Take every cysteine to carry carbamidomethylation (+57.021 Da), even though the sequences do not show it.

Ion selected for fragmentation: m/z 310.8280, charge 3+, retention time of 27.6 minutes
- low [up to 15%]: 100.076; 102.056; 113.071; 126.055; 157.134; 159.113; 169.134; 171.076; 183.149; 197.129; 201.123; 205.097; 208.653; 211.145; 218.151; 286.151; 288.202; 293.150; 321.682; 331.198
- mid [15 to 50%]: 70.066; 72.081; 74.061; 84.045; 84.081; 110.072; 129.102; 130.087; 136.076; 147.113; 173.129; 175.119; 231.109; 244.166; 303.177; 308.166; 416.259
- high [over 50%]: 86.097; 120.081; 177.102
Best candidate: ESVHFSPK
Posterior probability: 0.95
Formula: C42H63N11O13
Monoisotopic mass: 929.4607 Da
Explained intensity: 47%
Cleavages seen: 4 of 7
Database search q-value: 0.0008
Protein match: Large ribosomal subunit protein uL22m (mrpl-22, Q9XX18)
Protein's organism: Caenorhabditis elegans
Measured neutral mass: 929.462 Da
Residues whose order the peaks leave open: E1-V3, H4-F5
Assigned peaks: 70.066 immonium P; 72.081 immonium V; 74.061 y1(2+); 84.045 immonium E-H2O; 84.081 immonium K-NH3; 102.056 a1; 110.072 immonium H; 120.081 immonium F; 129.102 y1-H2O; 130.087 y1-NH3; 147.113 y1; 244.166 y2; 308.166 y5(2+); 331.198 y3

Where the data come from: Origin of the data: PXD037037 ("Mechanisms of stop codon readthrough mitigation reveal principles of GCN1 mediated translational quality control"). The study's record names Caenorhabditis elegans and Homo sapiens. For digestion, trypsin was used. Instrument: Q Exactive HF (fragmentation by HCD).